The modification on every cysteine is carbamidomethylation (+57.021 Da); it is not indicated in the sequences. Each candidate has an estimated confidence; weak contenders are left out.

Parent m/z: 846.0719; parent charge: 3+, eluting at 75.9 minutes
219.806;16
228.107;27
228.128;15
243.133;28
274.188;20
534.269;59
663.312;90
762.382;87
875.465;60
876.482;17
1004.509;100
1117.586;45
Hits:
1. MNKVDMVDDEELLELVEMEVR - 90%
Modified residues: none; Error: +1.3 ppm; Matched intensity: 89%; Backbone bonds with an ion: 7 of 20; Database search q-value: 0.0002; From protein: Elongation factor Tu (tufA, Q99QM0); Peptide ends: one end was not made by the enzyme
Marked peaks:
219.806;16 <unknown>
228.107;27 <unknown>
228.128;15 <b(4)-H2O 2+>
243.133;28 <internal EL>
274.188;20 <y(2)>
534.269;59 <y(4)>
663.312;90 <y(5)>
762.382;87 <y(6)>
875.465;60 <y(7)>
876.482;17 <unknown>
1004.509;100 <y(8)>
1117.586;45 <y(9)>

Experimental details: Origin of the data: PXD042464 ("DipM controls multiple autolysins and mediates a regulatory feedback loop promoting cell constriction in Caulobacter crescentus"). Sample species: Caulobacter vibrioides. Sample details: strain: NA1000 derivative; material: cells; extract: anti-FLAG co-immunoprecipitation after formaldehyde crosslinking. enzyme=trypsin. Recorded with HCD fragmentation (instrument: Q Exactive Plus).